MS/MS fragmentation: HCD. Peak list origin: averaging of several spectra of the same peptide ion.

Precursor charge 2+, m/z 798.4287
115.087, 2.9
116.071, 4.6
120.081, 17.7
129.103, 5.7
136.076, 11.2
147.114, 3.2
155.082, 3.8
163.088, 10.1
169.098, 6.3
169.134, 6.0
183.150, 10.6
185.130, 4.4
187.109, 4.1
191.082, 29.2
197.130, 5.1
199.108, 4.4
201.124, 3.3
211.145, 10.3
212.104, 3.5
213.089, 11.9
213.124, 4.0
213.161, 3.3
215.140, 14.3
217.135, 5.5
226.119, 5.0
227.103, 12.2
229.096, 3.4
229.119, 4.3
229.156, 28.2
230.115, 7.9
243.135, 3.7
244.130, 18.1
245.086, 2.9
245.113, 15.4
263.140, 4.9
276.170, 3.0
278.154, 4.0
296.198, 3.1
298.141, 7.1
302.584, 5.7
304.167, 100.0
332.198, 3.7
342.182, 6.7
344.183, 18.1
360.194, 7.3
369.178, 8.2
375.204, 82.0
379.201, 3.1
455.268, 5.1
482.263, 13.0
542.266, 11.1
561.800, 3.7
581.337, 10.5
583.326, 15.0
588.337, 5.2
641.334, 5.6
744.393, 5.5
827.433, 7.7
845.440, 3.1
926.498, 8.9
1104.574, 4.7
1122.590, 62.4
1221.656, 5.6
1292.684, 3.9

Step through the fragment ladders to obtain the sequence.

The neutral mass is 1594.843 Da for the 2+ precursor at m/z 798.4287.

The y ions, taken from the C-terminus, build up from water plus a proton (19.018):
y1 147.114: +128.096 = K
y2 278.154: +131.040 = M
y3 379.201: +101.047 = T
y4 542.266: +163.065 = Y
y5 641.334: +99.068 = V
y(n) 1122.590: +481.256 = a gap that this step does not resolve
y(n) 1221.656: +99.066 = V
y(n) 1292.684: +71.028 = A
Remaining mass between the last y ion and MH+: 303.17 = a gap consistent with F + R

Beginning at a proton (1.007), read the b ions from the N-terminus:
b1 191.082: +190.075 = F with the terminal +43.01
b2 304.167: +113.085 = L/I
b3 375.204: +71.037 = A

Partial sequence: [Carbamyl]-FLAV[481.256 Da]VYTMK. I and L are not distinguished.

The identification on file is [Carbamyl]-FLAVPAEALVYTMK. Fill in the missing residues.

481.256 = PAEAL (calculated 481.254)
The whole peptide comes to 1594.843 Da, against 1594.843 measured.

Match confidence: firm, 99%
Peak assignments:
- 120.081: imm. F
- 129.103: y1-18
- 136.076: imm. Y
- 147.114: y1
- 163.088: a1
- 169.098: internal-PA
- 169.134: internal-VP-28
- 185.130: internal-LA
- 191.082: b1
- 197.130: internal-VP
- 213.161: internal-LV
- 263.140: internal-VY
- 276.170: a2
- 278.154: y2
- 298.141: internal-PAE
- 304.167: b2
- 369.178: internal-PAEA
- 375.204: b3
- 379.201: y3
- 482.263: internal-PAEAL
- 542.266: y4
- 561.800: y10^2
- 581.337: internal-PAEALV
- 641.334: y5
- 1104.574: y10-18
- 1122.590: y10
- 1221.656: y11
- 1292.684: y12